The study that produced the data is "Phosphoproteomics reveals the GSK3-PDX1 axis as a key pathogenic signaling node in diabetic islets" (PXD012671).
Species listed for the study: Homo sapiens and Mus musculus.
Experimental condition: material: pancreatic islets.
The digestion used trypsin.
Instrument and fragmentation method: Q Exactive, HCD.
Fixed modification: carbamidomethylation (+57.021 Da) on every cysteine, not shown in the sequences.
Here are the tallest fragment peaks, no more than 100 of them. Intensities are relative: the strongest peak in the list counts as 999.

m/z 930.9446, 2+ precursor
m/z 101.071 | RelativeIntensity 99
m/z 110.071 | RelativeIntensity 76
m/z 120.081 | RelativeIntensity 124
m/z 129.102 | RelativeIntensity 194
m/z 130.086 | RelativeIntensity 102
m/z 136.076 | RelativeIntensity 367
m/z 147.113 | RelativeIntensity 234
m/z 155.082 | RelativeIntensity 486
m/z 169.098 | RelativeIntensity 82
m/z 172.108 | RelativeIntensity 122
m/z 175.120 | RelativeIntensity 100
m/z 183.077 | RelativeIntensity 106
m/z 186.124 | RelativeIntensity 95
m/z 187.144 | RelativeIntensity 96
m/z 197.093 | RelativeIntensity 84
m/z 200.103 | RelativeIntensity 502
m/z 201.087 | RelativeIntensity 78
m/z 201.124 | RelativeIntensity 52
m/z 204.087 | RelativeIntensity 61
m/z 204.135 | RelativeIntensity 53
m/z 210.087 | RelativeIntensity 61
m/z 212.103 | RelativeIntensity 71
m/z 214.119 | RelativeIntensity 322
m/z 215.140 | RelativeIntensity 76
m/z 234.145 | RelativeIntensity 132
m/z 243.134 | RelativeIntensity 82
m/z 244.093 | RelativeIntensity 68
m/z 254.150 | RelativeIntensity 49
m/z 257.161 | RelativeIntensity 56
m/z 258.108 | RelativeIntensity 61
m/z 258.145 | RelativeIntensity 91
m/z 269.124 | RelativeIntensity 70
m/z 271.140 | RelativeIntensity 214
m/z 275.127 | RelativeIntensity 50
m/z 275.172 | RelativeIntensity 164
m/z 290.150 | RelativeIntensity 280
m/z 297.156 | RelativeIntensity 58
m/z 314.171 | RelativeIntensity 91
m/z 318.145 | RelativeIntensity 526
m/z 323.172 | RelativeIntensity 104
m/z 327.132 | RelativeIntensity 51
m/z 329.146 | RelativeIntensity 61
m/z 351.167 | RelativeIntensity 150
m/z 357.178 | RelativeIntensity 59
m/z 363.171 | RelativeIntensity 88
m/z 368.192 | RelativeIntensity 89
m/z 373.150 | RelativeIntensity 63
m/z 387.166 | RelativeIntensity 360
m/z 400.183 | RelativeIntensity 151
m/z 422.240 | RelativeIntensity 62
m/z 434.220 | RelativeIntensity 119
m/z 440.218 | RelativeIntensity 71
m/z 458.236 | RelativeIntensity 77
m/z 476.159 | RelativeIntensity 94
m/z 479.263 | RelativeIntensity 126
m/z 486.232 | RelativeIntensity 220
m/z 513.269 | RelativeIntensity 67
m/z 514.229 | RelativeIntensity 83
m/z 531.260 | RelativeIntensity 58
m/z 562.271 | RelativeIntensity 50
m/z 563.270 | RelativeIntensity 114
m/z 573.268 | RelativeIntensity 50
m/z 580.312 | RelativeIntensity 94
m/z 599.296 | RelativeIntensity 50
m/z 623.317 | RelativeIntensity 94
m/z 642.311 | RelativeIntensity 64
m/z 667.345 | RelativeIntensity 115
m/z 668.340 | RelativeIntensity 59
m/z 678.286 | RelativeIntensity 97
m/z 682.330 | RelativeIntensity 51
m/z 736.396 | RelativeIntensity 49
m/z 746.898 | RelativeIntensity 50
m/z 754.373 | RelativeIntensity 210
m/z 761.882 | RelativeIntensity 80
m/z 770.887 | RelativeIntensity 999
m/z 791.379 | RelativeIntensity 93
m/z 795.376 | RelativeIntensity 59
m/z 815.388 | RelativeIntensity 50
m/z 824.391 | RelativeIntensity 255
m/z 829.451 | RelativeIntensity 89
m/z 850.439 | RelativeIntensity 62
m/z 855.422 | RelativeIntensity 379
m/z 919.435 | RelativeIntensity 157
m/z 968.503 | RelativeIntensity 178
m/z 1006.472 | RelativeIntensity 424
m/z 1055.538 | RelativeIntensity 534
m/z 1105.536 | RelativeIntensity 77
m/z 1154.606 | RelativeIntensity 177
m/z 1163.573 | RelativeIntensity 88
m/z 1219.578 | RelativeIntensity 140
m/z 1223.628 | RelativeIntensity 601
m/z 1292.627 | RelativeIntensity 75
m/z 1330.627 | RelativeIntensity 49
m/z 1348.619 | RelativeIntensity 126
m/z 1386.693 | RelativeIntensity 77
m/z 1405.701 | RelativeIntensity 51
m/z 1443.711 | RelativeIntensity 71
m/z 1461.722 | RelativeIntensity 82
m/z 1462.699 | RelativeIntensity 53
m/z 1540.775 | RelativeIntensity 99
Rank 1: AQAELENVSGALN(+0.98)EAESK
Estimated probability: 99%
Modified residues: deamidation on N13; Elemental formula: C76H125N21O33; Monoisotopic mass: 1859.8749 Da; Precursor error: -0.1 ppm; Matched intensity: 29%; Source protein: Myosin-14 (MYH14, Q7Z406); Observed mass: 1859.875 Da
Assignments:
147.113,y1
234.145,y2
434.220,y4
563.270,y5
678.286,y6
791.379,y7
919.435,y9
1006.472,y10
1105.536,y11
1219.578,y12
1348.619,y13
1461.722,y14
200.103,b2
271.140,b3
400.183,b4
513.269,b5
642.311,b6
855.422,b8
129.102,y1-H2O
130.086,y1-NH3
1330.627,y13-H2O
1443.711,y14-H2O
183.077,b2-NH3
172.108,a2
314.171,int AEL
329.146,int QAE
357.178,int LEN
101.071,immonium Q